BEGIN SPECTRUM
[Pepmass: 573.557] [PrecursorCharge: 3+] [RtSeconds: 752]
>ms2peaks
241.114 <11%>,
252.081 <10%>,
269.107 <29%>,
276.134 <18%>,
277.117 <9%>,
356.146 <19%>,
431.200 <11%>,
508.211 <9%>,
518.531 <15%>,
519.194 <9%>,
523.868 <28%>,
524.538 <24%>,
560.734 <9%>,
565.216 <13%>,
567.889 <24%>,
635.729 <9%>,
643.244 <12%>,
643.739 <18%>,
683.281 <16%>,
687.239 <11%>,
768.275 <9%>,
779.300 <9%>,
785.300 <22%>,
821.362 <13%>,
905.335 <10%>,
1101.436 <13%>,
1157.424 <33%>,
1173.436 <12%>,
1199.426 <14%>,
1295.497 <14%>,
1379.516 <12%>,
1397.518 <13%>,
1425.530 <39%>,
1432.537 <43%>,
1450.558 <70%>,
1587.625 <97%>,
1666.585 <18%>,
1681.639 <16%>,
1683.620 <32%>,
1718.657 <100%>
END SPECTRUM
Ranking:
1. MHSEDSPDHHDHQF: 99%
Mods: none; Molecular formula: C71H95N23O26S; Share of listed intensity explained: 63%; Cleavages seen: 7 of 13; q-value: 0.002; Neutral mass: 1717.649 Da; Termini: one end was not made by the enzyme
Ion assignments: a2 = 241.11 | b2 = 269.11 | y2-H2O = 276.13 | y2-NH3 = 277.12 | y3 = 431.20 | y8-NH3++ = 508.21 | parent-NH3+++ = 567.89 | b11-H2O++ = 635.73 | y5 = 683.28 | b6 = 687.24 | b13-H2O++ = 768.28 | y13-H2O++ = 785.30 | y9-H2O = 1101.44 | b10 = 1173.44 | a12 = 1397.52 | b12 = 1425.53 | y12-H2O = 1432.54 | y12 = 1450.56 | y13 = 1587.63 | parent = 1718.66

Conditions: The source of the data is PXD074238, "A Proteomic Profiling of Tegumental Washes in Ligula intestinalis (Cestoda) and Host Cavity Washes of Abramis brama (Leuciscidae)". The study characterises the host–parasite interface between Ligula intestinalis plerocercoids and their fish host, the common bream. Proteomes of tegumental washes from the parasite surface and of body cavity washes from infected and uninfected bream were compared, with each sample run in duplicate. Conditions of this sample: extract: PBS wash with protease inhibitors. Digestion of the proteins employed trypsin. Acquisition was done on timsTOF Pro.